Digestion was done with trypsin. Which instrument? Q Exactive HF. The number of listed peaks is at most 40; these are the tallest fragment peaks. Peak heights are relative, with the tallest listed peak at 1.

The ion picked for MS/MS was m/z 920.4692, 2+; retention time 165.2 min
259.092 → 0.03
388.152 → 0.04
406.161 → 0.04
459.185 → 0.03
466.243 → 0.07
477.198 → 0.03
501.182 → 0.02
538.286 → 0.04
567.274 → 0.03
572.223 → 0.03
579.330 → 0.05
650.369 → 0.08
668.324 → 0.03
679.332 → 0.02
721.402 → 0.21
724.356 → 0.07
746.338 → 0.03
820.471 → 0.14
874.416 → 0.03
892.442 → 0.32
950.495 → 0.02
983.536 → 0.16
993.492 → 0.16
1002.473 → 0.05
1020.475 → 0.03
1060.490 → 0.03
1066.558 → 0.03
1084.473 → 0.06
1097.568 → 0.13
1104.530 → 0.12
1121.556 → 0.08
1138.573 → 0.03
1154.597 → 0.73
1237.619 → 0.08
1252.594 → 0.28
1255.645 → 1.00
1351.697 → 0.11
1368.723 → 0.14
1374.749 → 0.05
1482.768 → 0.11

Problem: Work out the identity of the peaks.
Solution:
y4	466.243
y5 +L	579.330
y6 +A	650.369
y7 +A	721.402
y8 +V	820.471
y9 +Y	983.536
y10 +N	1097.568
y11 +G	1154.597
y12 +T	1255.645
y13 +L	1368.723
y14 +N	1482.768
b9	1020.475
y12-H2O	1237.619
y13-NH3	1351.697
b5-H2O	567.274
b6-H2O	668.324
b9-H2O	1002.473

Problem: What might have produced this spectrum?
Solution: EVENLTGNYVAALGAYR
Match confidence: 0.99
Looks chimeric with: EEFAIMQTPAGELYDK (2+, m/z 921.44): b2 259.092, b3 406.161, b4 477.198, y4 538.286, y6 724.356, y8 892.442, y9 993.492, y10 1121.556, y11 1252.594